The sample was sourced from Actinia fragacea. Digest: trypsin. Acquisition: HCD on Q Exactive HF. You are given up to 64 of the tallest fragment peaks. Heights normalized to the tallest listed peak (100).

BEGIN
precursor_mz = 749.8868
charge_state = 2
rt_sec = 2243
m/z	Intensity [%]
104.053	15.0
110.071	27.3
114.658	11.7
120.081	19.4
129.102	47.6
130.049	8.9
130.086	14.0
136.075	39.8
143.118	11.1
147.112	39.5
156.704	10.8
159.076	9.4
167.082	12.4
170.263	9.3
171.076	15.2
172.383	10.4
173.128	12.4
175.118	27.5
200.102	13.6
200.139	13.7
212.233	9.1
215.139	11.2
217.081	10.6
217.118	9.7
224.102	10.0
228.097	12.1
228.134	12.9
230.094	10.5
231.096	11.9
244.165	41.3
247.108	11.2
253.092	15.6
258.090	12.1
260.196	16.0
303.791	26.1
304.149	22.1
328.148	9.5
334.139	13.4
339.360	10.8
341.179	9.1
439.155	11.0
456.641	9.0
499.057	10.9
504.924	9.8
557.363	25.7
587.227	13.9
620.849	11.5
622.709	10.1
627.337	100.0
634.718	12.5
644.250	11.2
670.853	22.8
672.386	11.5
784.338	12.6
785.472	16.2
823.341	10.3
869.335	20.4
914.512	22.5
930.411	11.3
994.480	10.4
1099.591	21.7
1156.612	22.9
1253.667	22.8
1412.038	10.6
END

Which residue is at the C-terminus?
K, that is, lysine.

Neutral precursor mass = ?
1497.759 Da, from (m/z − 1.00728) × 2.

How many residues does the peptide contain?
The peptide has 15 residues.

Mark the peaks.
627.337 (y12^2), 129.102 (y1-18), 147.112 (y1), 557.363 (y5), 1156.612 (y11), 670.853 (y13^2), 1253.667 (y12), 914.512 (y8), 1099.591 (y10), 785.472 (y7), 260.196 (y2), 130.086 (y1-17), 228.097 (b3-18), 672.386 (y6), 159.076 (b2)

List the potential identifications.
ASSPGGQELDSPIIK [0.99]